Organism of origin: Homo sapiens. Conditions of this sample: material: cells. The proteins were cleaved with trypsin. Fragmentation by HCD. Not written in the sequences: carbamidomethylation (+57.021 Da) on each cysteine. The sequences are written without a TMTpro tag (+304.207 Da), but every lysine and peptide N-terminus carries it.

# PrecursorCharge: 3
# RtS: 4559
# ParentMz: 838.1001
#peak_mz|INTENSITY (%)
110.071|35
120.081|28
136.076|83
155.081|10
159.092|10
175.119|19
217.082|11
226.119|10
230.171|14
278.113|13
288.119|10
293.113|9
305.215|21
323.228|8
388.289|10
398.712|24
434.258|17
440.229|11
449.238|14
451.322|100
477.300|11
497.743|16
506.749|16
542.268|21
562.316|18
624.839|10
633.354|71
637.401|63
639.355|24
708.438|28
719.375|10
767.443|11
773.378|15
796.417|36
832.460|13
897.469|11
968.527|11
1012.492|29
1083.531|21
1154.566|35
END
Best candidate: EQAYTDAALNYEMAWK
Confidence: 90%
Modifications: only the fixed ones
Elemental formula: C101[13C]14H172N22[15N]4O34S
Precursor error: +7.3 ppm
Cleavages seen: 12 of 15
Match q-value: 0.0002
Protein match: Tetratricopeptide repeat protein 21B (TTC21B, Q7Z4L5)
Residues: 1244-1259
Protein's organism: Homo sapiens
Precursor neutral mass: 2511.278 Da
Assigned peaks: {"y1 +K": 451.32, "y2 +W": 637.40, "y3 +A": 708.44, "y5 +EM": 968.53, "b1 +E": 434.26, "b2 +Q": 562.32, "b3 +A": 633.35, "b4 +Y": 796.42, "b5 +T": 897.47, "b6 +D": 1012.49, "b7 +A": 1083.53, "b8 +A": 1154.57, "internal TD": 217.08, "internal NY": 278.11, "internal TDA": 288.12, "internal YE": 293.11, "imm. Y": 136.08, "imm. W": 159.09, "tag ion": 305.22}